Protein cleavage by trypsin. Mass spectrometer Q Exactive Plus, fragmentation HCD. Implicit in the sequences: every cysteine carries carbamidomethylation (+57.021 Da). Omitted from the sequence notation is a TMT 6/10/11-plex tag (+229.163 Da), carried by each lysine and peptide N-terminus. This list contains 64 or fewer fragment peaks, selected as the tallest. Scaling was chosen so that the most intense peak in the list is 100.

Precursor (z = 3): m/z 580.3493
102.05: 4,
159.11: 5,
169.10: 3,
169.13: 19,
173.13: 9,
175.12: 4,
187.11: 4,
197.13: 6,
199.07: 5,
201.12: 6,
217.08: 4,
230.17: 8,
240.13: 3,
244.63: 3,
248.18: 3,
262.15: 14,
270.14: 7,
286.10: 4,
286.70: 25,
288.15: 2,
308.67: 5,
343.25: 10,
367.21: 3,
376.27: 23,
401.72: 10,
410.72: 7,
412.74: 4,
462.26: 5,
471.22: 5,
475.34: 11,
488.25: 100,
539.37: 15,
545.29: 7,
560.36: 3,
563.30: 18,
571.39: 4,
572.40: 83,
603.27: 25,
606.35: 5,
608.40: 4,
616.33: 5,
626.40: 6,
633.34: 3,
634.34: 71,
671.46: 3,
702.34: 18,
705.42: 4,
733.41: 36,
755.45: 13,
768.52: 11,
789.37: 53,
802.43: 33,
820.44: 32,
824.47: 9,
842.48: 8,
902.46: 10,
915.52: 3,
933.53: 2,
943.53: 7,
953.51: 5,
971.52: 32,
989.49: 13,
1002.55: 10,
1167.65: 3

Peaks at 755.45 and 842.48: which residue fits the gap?
The gap equals 87.03 and corresponds to serine (S), which has a residue mass of 87.03.

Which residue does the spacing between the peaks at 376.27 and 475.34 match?
The observed gap, 99.07, agrees with the residue mass of valine (V), 99.07.

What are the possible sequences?
LPVSESEPVPVK [confident, 99%]

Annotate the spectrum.
  572.40 y3
  971.52 b7
  286.70 y3(2+)
  376.27 y1
  539.37 b3
  755.45 b5
  768.52 y5
  475.34 y2
  343.25 b1
  824.47 b6-H2O
  842.48 b6
  230.17 tag ion
  943.53 a7
  626.40 b4
  953.51 b7-H2O
  608.40 b4-H2O
  102.05 imm. E
  671.46 y4
  1167.65 b9